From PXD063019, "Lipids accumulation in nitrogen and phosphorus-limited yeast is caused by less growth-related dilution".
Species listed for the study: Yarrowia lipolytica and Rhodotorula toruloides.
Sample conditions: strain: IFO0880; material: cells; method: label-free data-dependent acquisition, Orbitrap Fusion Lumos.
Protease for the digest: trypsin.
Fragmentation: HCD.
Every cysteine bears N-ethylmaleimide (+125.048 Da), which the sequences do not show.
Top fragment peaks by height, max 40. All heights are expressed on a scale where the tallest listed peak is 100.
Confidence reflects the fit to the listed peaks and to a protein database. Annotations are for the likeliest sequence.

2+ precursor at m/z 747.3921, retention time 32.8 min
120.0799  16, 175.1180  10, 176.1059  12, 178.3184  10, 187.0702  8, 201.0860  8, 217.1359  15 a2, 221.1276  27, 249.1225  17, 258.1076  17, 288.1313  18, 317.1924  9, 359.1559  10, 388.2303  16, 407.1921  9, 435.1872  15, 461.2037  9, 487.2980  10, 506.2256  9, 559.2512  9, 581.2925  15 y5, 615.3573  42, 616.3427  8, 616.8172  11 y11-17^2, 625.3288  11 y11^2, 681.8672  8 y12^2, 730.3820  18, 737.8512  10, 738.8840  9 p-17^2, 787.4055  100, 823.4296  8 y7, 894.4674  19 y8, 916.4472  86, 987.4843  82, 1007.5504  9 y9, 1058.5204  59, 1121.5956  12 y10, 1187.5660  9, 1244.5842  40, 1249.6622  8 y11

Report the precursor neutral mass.
1492.770 Da, the result of (m/z minus 1.00728) times 2.

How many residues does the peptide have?
The peptide is 13 residues long.

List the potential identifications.
MLQNLANKPSYSK (high)
Further peaks fit a co-eluting peptide: FTGEAAEGDGAVAAAR (2+, m/z 746.85): y1 175.1180, b2 249.1225, y3 317.1924, y4 388.2303, b4 435.1872, y5 487.2980, b5 506.2256, y7 615.3573, y8 730.3820, y9 787.4055, y10 916.4472, y11 987.4843, y12 1058.5204, y13 1187.5660, y14 1244.5842